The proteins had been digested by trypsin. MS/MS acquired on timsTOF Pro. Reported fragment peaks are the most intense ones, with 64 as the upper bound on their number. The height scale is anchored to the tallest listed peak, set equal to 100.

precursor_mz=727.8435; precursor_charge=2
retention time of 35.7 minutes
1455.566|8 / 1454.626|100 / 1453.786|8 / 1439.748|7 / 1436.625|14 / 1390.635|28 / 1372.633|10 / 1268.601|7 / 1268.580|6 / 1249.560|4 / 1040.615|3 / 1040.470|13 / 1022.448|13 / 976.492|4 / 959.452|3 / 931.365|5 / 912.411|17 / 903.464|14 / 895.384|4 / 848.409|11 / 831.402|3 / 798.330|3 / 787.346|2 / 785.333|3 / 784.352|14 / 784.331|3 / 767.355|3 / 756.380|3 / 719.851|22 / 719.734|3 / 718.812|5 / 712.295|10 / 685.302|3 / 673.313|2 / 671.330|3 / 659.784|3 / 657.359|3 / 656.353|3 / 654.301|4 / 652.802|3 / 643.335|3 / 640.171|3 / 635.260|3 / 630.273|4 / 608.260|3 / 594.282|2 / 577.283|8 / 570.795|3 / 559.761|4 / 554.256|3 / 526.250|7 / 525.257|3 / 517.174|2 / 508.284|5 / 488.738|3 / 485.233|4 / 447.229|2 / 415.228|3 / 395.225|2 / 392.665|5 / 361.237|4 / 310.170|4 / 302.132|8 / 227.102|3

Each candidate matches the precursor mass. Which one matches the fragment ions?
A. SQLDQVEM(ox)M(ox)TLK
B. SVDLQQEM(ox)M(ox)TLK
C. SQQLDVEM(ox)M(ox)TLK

Option: B; peptide: SVDLQQEM(ox)M(ox)TLK. Matched b and y ions per candidate: 3 for A, 8 for B and 3 for C.

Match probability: 99%
Labelled peaks: y3 = 361.237; y4 = 508.284; y6 = 784.352; y7 = 912.411; y8 = 1040.470; y9(2+) = 577.283; y10 = 1268.580; b3 = 302.132; b6 = 671.330; y7-CH4SO = 848.409; y7-NH3 = 895.384; y8-H2O = 1022.448; b5-H2O = 525.257; b5-NH3 = 526.250; b6-NH3 = 654.301; a6 = 643.335; internal DLQQ = 485.233